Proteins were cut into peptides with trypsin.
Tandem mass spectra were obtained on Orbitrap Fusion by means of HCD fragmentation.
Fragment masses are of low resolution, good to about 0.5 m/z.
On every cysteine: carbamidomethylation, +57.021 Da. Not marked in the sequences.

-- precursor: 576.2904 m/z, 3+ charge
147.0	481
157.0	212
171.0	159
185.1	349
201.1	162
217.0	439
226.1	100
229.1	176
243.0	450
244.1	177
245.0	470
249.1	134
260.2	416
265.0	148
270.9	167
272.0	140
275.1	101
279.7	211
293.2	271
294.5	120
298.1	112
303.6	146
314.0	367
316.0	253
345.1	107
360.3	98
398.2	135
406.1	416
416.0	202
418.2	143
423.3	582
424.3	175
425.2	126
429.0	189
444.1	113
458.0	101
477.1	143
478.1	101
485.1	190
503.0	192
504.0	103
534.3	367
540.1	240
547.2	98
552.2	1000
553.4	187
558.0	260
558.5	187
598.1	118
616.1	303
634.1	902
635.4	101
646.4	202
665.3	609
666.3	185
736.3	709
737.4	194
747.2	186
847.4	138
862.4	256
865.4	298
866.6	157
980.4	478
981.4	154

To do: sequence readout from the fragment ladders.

With m/z 576.2904 and charge 3+, the precursor has a neutral mass of 1725.849 Da.

For the y series, read from the C-terminus and start from water plus a proton (19.018):
y1 147.0: +128.0 = K/Q
y2 260.2: +113.2 = L/I
y3 423.3: +163.1 = Y
y4 552.2: +128.9 = E
y5 665.3: +113.1 = L/I
y6 736.3: +71.0 = A
y7 865.4: +129.1 = E
y8 980.4: +115.0 = D
From the final y ion to the full peptide (MH+): 746.5 = an unresolved gap

b ions read from the N-terminal end; the starting point is a proton (1.007):
b2 217.0: +216.0 = maybe D + T, or E + S; order not shown
b3 345.1: +128.1 = K/Q
b? 634.1: +289.0 = maybe C(+57.02) + E; order not shown
b? 747.2: +113.1 = L/I
b? 862.4: +115.2 = D

Result: (216.0 Da)(K/Q)(289.0 Da)LDEALEYL(K/Q), incomplete where a mass is shown. L stands for leucine or isoleucine, which have the same mass.

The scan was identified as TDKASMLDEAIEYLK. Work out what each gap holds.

TD weighs 216.075, for the gap of 216.0.
ASM weighs 289.110, for the gap of 289.0.
Peptide mass: 1725.850 Da (calculated).

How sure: almost certain, 99%
Interpreted peaks: 147.0 y1; 260.2 y2; 423.3 y3; 552.2 y4; 665.3 y5; 736.3 y6; 865.4 y7; 980.4 y8; 547.2 y9 2+; 217.0 b2; 345.1 b3; 634.1 b6; 747.2 b7; 862.4 b8; 406.1 y3-NH3; 485.1 b5-H2O; 424.3 y3 iso1; 553.4 y4 iso1; 666.3 y5 iso1; 737.4 y6 iso1; 981.4 y8 iso1